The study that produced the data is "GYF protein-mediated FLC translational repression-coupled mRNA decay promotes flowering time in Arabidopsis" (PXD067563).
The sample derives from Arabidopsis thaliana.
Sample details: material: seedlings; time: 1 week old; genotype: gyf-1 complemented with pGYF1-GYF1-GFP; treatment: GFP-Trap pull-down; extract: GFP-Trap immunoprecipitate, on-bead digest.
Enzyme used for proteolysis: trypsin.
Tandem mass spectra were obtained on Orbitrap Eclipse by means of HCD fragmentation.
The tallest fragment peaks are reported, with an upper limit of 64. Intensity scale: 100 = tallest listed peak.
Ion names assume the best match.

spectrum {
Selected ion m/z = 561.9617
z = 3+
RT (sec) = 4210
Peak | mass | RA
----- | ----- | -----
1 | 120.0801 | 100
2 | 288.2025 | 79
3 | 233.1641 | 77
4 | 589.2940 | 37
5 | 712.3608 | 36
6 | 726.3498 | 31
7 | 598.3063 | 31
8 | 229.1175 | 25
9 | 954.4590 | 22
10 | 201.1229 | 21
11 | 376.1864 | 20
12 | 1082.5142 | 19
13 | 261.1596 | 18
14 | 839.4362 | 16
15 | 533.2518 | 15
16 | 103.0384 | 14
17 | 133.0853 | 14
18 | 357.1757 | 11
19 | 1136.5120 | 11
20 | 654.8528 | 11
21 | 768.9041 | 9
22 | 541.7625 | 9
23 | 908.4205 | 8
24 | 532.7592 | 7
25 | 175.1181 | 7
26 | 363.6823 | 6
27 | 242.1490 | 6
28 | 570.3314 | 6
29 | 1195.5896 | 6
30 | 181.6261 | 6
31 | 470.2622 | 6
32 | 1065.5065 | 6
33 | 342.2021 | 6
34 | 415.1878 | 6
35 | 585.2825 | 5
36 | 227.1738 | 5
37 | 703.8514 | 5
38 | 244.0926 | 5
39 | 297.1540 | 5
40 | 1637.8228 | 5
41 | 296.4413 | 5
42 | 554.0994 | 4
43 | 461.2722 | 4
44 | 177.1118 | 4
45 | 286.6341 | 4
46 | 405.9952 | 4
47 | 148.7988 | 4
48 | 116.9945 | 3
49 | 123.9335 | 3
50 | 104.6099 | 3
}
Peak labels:
m/z 175.1181: y1
m/z 288.2025: y2
m/z 589.2940: y5
m/z 726.3498: y6
m/z 363.6823: y6++
m/z 839.4362: y7
m/z 954.4590: y8
m/z 1082.5142: y9
m/z 541.7625: y9++
m/z 1195.5896: y10
m/z 598.3063: y10++
m/z 654.8528: y11++
m/z 712.3608: y12++
m/z 768.9041: y13++
m/z 261.1596: b2
m/z 376.1864: b3
m/z 286.6341: y5-NH3++
m/z 1065.5065: y9-NH3
m/z 532.7592: y9-H2O++
m/z 533.2518: y9-NH3++
m/z 703.8514: y12-NH3++
m/z 233.1641: a2
m/z 201.1229: internal-LD-CO
m/z 227.1738: internal-IL
m/z 229.1175: internal-LD
m/z 242.1490: internal-LQ
m/z 244.0926: internal-QD
m/z 342.2021: internal-LDI
m/z 357.1757: internal-LQD
m/z 470.2622: internal-DILQ
m/z 120.0801: immonium F
Proposed peptide: FLDILQDLHGEDLR, probability 99%
Chemical formula: C75H118N20O24
Calculated mass: 1682.8628 Da
Precursor error: +0.3 ppm
Bond coverage: 11 of 13
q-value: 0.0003
Precursor neutral mass: 1682.863 Da
Stretches of unproven order: G10-D12